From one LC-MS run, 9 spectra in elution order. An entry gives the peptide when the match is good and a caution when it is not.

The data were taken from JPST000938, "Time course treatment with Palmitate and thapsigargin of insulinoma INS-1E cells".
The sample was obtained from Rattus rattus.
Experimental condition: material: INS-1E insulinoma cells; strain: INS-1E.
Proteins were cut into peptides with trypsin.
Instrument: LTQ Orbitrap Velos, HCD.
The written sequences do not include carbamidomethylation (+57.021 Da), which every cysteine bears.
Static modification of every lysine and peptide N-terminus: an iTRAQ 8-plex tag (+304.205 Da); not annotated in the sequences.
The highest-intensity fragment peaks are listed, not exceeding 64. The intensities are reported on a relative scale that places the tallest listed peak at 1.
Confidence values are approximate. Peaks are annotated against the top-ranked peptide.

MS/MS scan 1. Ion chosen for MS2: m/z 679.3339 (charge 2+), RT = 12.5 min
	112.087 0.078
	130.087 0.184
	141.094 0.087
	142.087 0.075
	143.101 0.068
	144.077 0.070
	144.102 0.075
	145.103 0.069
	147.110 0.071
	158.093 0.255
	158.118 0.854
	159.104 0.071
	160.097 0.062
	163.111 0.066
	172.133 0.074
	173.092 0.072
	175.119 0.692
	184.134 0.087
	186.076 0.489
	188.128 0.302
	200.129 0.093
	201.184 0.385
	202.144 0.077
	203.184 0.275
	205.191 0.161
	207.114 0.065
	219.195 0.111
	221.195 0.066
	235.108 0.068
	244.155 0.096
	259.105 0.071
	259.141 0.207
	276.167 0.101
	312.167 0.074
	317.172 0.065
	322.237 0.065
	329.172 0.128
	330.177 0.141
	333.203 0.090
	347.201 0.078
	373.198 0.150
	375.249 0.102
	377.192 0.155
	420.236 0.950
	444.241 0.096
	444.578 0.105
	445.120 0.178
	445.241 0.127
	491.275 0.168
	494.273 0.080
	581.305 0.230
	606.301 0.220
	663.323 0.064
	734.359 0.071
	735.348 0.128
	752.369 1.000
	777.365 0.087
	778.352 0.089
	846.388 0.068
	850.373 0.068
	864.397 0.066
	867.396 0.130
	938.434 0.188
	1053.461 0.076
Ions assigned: 752.37: y7 | 420.24: b1 | 175.12: y1 | 158.09: y1-NH3 | 581.31: y5 | 606.30: b3 | 259.14: y2-NH3 | 938.43: y9 | 491.28: b2 | 330.18: y3-NH3 | 867.40: y8 | 735.35: y7-NH3 | 276.17: y2 | 777.37: b5 | 494.27: y4 | 112.09: imm(R-NH3) | 347.20: y3 | 173.09: int. AT | 734.36: y7-H2O | 259.11: int. GNS | 846.39: b6-H2O | 850.37: y8-NH3 | 235.11: int. SF | 864.40: b6 | 207.11: int. SF-CO | 663.32: b4
Rank 1: DAN(+0.98)GNSFATR (0.99)

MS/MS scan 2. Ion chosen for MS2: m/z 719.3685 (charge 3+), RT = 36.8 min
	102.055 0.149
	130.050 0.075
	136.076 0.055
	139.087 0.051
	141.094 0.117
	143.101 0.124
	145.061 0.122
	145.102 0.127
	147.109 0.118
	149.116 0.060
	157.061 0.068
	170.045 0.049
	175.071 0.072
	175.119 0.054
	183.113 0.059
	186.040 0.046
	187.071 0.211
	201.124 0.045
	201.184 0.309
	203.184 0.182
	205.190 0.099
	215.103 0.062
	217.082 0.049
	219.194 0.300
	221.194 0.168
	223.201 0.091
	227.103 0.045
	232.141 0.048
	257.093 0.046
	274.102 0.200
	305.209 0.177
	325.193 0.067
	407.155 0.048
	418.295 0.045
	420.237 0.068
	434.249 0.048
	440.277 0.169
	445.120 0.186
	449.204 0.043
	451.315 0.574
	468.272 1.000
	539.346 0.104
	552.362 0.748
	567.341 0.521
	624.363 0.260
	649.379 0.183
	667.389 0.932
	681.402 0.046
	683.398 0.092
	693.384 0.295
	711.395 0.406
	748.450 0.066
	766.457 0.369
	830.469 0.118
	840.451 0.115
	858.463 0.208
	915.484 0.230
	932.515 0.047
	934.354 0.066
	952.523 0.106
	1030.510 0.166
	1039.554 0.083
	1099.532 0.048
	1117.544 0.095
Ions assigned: 468.27: b1 | 667.39: y3 | 552.36: y2 | 451.32: y1 | 567.34: b2 | 711.40: b4 | 766.46: y4 | 693.38: b4-H2O | 624.36: b3 | 915.48: b6 | 187.07: int. GE | 858.46: b5 | 274.10: int. SGE | 649.38: y3-H2O | 305.21: cleaved tag | 440.28: a1 | 1030.51: b7 | 102.06: imm(E) | 145.06: int. GS | 830.47: a5 | 840.45: b5-H2O | 952.52: y6 | 539.35: a2 | 1117.54: b8 | 683.40: a4 | 1039.55: y7 | 175.07: int. SS | 157.06: int. SS-H2O | 325.19: y3-H2O++ | 748.45: y4-H2O | 215.10: int. VD | 136.08: imm(Y) | 217.08: int. DT | 407.16: int. SFGN(+0.98) | 1099.53: b8-H2O
Rank 1: YVGSFGN(+0.98)SSGEVDTK (0.99)

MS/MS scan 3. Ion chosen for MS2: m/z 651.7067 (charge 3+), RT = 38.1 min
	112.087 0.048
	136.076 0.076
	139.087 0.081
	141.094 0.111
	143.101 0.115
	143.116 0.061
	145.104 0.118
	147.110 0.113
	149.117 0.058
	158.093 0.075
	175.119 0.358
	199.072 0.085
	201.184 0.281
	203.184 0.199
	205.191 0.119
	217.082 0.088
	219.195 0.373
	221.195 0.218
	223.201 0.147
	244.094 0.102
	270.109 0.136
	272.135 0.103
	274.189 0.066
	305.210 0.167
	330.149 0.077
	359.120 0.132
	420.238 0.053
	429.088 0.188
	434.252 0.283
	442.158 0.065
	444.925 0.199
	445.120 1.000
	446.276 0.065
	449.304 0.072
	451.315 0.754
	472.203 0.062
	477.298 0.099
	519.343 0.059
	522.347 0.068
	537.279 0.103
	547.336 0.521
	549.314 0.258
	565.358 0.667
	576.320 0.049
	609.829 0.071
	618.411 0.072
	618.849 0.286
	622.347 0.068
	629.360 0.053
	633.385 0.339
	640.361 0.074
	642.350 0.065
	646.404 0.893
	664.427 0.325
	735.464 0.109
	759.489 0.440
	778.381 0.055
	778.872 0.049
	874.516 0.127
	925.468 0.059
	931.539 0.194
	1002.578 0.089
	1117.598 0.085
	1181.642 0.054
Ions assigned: 646.40: b3 | 451.32: y1 | 565.36: y2 | 547.34: b2 | 759.49: b4 | 664.43: y3 | 434.25: b1 | 931.54: b6 | 305.21: cleaved tag | 359.12: int. N(+0.98)GAD | 874.52: b5 | 735.46: y4 | 244.09: int. N(+0.98)GA | 1002.58: b7 | 1117.60: b8 | 618.41: a3 | 519.34: a2
Rank 1: ELVLN(+0.98)GADTAVNK (0.99)

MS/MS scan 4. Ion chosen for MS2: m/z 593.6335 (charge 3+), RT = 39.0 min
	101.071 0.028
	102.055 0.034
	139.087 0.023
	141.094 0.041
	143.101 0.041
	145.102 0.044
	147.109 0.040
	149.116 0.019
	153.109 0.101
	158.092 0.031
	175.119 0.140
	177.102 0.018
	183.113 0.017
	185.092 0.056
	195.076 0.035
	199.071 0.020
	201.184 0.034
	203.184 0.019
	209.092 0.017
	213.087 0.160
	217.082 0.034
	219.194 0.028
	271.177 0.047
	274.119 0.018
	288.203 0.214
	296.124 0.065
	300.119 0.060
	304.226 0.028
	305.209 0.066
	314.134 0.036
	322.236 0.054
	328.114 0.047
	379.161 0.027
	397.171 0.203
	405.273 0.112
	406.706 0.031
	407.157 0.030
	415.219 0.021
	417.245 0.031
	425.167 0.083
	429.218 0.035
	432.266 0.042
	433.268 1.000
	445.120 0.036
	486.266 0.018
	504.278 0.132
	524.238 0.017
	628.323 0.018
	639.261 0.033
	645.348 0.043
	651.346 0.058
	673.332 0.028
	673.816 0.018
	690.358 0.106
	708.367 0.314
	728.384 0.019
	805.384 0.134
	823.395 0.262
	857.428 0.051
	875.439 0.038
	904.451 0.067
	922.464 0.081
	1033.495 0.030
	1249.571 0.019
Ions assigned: 433.27: b1 | 708.37: y6 | 823.40: y7 | 288.20: y2 | 213.09: int. PD | 175.12: y1 | 805.38: y7-H2O | 504.28: y4 | 405.27: a1 | 690.36: y6-H2O | 425.17: int. PDT(-18.01)E | 922.46: y8 | 904.45: y8-H2O | 305.21: cleaved tag | 296.12: int. PDT(-18.01) | 651.35: y5 | 185.09: int. PD-CO | 857.43: b5 | 271.18: y2-NH3 | 328.11: int. DT(-18.01)E | 645.35: b3 | 102.06: imm(E) | 217.08: int. SE | 639.26: int. PDT(-18.01)EVD | 417.25: y3 | 158.09: y1-NH3 | 407.16: int. DGFS | 1033.50: y9-H2O | 101.07: imm(Q) | 199.07: int. DT(-18.01) | 728.38: b4 | 1249.57: y11 | 628.32: b3-NH3 | 486.27: y4-H2O | 673.82: y12++ | 524.24: int. PDT(-18.01)EV
Rank 1: QPDT(-18.01)EVDGFSELR (0.40); else QPDTE(-18.01)VDGFSELR (0.30); else QPDTEVD(-18.01)GFSELR (0.20)

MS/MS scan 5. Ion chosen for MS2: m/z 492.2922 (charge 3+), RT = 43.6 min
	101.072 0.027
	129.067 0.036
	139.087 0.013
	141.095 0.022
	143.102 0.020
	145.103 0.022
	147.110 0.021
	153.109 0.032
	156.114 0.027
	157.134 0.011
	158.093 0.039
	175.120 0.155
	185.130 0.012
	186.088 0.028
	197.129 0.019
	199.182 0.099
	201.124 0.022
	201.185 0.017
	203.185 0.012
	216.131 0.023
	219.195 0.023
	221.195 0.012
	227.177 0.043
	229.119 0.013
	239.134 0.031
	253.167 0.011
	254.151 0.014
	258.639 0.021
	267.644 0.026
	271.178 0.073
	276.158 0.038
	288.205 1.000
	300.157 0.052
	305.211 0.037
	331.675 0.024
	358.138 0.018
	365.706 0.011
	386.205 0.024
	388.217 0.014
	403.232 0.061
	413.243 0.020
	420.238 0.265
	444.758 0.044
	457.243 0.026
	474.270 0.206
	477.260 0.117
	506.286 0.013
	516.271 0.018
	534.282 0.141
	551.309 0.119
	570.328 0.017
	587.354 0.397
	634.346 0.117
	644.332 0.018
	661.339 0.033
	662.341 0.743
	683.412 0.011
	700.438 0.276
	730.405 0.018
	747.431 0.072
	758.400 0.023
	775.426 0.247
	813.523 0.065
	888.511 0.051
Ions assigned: 288.21: y2 | 662.34: b4 | 587.35: y5 | 700.44: y6 | 420.24: b1 | 775.43: b5 | 474.27: y4 | 175.12: y1 | 534.28: b3 | 634.35: a4 | 477.26: b2 | 199.18: int. IL-CO | 271.18: y2-NH3 | 747.43: a5 | 813.52: y7 | 403.23: y3 | 300.16: int. IAD | 888.51: b6 | 227.18: int. IL | 158.09: y1-NH3 | 305.21: cleaved tag | 186.09: int. GQ | 101.07: imm(Q) | 457.24: y4-NH3 | 386.21: y3-NH3 | 758.40: b5-NH3 | 201.12: int. DL-CO | 413.24: int. LIAD | 644.33: b4-H2O | 516.27: b3-H2O | 570.33: y5-NH3 | 506.29: a3 | 229.12: int. DL | 185.13: int. IA | 157.13: int. IA-CO | 683.41: y6-NH3
Rank 1: N(+0.98)GGQILIADLR (0.90)

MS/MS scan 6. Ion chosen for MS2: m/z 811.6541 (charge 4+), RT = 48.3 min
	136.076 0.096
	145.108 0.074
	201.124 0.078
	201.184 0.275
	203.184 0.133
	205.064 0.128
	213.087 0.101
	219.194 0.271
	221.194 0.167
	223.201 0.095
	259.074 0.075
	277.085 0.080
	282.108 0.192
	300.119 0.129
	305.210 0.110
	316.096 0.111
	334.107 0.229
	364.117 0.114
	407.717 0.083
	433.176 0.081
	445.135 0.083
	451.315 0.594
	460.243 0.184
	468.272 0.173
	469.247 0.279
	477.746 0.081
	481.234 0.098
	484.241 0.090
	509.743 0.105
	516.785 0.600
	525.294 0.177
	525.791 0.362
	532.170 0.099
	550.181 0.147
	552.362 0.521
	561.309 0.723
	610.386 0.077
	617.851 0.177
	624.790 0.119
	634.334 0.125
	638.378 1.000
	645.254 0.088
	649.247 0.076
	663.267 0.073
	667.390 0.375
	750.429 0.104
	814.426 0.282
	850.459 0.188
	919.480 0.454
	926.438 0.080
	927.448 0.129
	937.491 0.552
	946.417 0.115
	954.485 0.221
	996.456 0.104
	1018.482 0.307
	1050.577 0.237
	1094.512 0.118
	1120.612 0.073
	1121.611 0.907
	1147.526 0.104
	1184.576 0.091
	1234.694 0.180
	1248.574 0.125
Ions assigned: 638.38: b3 | 1121.61: b8 | 451.32: y1 | 937.49: b6 | 552.36: y2 | 919.48: b6-H2O | 667.39: y3 | 1018.48: y6 | 1050.58: b7 | 334.11: int. EM(+15.99)G | 282.11: int. PDS-H2O | 850.46: b5 | 1234.69: b9 | 525.29: b2 | 468.27: b1 | 300.12: int. PDS | 205.06: int. M(+15.99)G | 1248.57: y8 | 624.79: y8++ | 364.12: int. SEM(+15.99) | 316.10: int. EM(+15.99)G-H2O | 305.21: cleaved tag | 509.74: y6++ | 1147.53: y7 | 996.46: y15-H2O++ | 213.09: int. PD | 481.23: y5++ | 136.08: imm(Y) | 484.24: int. PDSLA | 433.18: int. M(+15.99)GEV | 277.09: int. EM(+15.99) | 201.12: int. SL | 610.39: a3 | 259.07: int. EM(+15.99)-H2O
Rank 1: YGLPDSLAILSEM(+15.99)GEVTEGM(+31.99)MDTK (0.50); else YGLPDSLAILSEM(+15.99)GEVTEGMM(+31.99)DTK (0.40)

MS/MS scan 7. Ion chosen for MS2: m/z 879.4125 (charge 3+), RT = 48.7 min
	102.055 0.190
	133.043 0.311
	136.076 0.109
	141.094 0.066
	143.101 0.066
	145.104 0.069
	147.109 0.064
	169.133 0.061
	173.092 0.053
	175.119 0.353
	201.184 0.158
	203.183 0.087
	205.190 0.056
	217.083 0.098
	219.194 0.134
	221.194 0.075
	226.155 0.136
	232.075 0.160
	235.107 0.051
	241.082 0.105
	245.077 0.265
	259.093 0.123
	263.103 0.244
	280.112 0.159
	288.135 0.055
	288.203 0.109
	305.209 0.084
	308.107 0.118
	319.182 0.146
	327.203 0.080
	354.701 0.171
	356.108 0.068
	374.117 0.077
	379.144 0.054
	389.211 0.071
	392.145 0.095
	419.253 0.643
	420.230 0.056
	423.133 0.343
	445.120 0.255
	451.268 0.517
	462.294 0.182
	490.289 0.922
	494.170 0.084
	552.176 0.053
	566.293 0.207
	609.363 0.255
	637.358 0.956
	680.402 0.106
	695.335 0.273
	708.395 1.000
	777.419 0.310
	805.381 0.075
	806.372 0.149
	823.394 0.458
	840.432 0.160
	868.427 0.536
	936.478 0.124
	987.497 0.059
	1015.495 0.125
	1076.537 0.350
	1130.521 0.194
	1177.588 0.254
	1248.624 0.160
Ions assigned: 708.40: b4 | 637.36: b3 | 490.29: b2 | 419.25: b1 | 868.43: b5 | 451.27: y3 | 823.39: y6 | 175.12: y1 | 1076.54: y9 | 423.13: int. CFD | 133.04: imm(C(cam)) | 695.34: y5 | 245.08: int. DE | 609.36: a3 | 1177.59: y10 | 263.10: int. FD | 566.29: y4 | 1130.52: b7 | 102.06: imm(E) | 462.29: a2 | 840.43: a5 | 232.08: int. AC | 1248.62: y11 | 280.11: int. CF-CO | 806.37: y6-NH3 | 1015.50: b6 | 936.48: y7 | 259.09: int. EE | 308.11: int. CF | 288.20: y2 | 136.08: imm(Y) | 680.40: a4 | 241.08: int. EE-H2O | 217.08: int. DE-CO | 392.15: int. FDE | 494.17: int. ACFD | 305.21: cleaved tag | 374.12: int. DEE | 805.38: y6-H2O | 356.11: int. DEE-H2O | 987.50: a6 | 379.14: int. FAC | 173.09: int. AT | 552.18: int. CFDE | 235.11: int. FD-CO
Rank 1: NAFACFDEEATGT(-18.01)IQEDYLR (0.80); else NAFACFDEEAT(-18.01)GTIQEDYLR (0.05)

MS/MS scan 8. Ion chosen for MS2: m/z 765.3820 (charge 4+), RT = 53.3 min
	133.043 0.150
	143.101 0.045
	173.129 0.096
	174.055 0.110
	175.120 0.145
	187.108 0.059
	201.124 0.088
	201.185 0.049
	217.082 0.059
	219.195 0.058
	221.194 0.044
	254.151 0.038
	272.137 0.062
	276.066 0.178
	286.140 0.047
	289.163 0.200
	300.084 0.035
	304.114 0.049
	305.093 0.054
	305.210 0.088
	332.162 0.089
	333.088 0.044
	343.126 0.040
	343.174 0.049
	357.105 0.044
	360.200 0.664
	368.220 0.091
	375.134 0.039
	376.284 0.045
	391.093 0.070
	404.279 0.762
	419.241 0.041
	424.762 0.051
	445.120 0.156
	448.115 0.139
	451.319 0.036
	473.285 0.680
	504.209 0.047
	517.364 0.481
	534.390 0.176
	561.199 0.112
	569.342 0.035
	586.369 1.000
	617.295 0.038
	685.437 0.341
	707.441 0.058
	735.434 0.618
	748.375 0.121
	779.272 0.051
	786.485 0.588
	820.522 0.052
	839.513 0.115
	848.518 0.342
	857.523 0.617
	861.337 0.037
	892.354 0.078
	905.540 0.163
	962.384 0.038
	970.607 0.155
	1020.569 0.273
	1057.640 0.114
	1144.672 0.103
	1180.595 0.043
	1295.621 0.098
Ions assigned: 586.37: y5 | 404.28: b1 | 473.29: y4 | 360.20: y3 | 735.43: b3 | 857.52: y8 | 786.49: y7 | 517.36: b2 | 848.52: b4 | 685.44: y6 | 1020.57: b6 | 289.16: y2 | 276.07: int. DC | 905.54: b5 | 970.61: y9 | 133.04: imm(C(cam)) | 175.12: y1 | 448.12: int. GDCD | 839.51: y8-H2O | 1057.64: y10 | 1144.67: y11 | 1295.62: b8 | 173.13: int. VT-CO | 332.16: int. LW(+31.99) | 305.21: cleaved tag | 201.12: int. VT | 391.09: int. DCD | 272.14: y2-NH3 | 217.08: int. TD | 707.44: a3 | 305.09: int. SGC | 820.52: a4 | 304.11: int. TDS | 343.17: y3-NH3 | 504.21: int. W(+31.99)LGD | 286.14: int. LGD | 376.28: a1 | 333.09: int. GDC | 1180.60: b7 | 375.13: int. CDV | 569.34: y5-NH3
Rank 1: VLW(+31.99)LGDCDVTDSGCSSLATVLLANR (0.90)

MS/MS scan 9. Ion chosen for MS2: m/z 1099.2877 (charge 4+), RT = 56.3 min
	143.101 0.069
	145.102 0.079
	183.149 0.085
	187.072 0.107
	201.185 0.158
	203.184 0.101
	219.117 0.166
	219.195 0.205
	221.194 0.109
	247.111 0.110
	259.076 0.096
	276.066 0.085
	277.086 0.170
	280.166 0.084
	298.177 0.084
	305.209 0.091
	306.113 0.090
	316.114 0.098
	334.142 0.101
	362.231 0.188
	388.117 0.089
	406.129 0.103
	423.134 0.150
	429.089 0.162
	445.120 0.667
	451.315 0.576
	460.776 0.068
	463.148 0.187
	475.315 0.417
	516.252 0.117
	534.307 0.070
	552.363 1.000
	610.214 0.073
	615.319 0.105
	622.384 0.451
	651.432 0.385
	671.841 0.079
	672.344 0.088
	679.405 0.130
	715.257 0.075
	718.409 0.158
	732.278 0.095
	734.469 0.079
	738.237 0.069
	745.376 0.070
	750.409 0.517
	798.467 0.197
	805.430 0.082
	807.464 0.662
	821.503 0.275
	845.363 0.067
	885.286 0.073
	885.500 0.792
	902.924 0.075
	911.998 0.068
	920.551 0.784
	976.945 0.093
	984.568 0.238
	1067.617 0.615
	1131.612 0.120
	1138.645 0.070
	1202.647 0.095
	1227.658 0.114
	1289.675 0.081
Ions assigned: 552.36: y2 | 920.55: b6 | 807.46: b5 | 1067.62: b7 | 451.32: y1 | 750.41: y11++ | 622.38: b3 | 475.32: b2 | 651.43: y3 | 362.23: b1 | 463.15: int. GEEM(+15.99) | 277.09: int. EM(+15.99) | 219.12: int. M(+15.99)V-CO | 423.13: int. FCD | 679.41: b4 | 1131.61: y7 | 1227.66: b8 | 247.11: int. M(+15.99)V | 187.07: int. GE | 406.13: int. EEM(+15.99) | 334.14: int. FGE | 316.11: int. GEE | 259.08: int. EM(+15.99)-H2O | 1202.65: y8 | 305.21: cleaved tag | 388.12: int. EEM(+15.99)-H2O | 276.07: int. CD | 280.17: int. PLS-H2O | 298.18: int. PLS | 805.43: y12-H2O++ | 1289.68: y9
Rank 1: GLFGQLFCDFGEEM(+15.99)VLTDSNGEQPLSAMVSM(+31.99)VTK (0.20); else GLFGQLFCDFGEEM(+15.99)VLTDSNGEQPLSAM(+31.99)VSMVTK (0.20)